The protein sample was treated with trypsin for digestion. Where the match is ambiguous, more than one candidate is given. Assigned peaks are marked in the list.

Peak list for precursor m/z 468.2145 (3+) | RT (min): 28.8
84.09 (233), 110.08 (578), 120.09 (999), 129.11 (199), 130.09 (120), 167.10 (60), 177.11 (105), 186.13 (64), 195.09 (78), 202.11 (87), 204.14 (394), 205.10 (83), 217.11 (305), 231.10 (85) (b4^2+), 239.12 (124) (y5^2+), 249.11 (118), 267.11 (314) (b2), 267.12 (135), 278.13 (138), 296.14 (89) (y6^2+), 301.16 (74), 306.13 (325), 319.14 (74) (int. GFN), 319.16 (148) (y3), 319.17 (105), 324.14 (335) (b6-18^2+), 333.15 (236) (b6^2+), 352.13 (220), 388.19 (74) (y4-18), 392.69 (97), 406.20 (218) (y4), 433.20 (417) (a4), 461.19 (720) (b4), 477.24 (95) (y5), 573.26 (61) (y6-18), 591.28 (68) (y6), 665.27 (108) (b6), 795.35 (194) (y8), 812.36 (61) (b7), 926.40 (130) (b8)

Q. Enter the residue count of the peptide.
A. The peptide has 13 residues.

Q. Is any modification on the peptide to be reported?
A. Yes, specifically deamidation on N11.

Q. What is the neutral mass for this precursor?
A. It comes to 1401.622 Da, via (m/z − 1.00728) × 3.

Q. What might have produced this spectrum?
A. HEGHFGFNASN(deam)GK
Estimated probability: 98%

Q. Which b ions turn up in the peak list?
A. b2, b4, b6, b7 and b8.

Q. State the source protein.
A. Chaperonin GroEL (groEL, P42383, Helicobacter pylori), residues 469 to 481.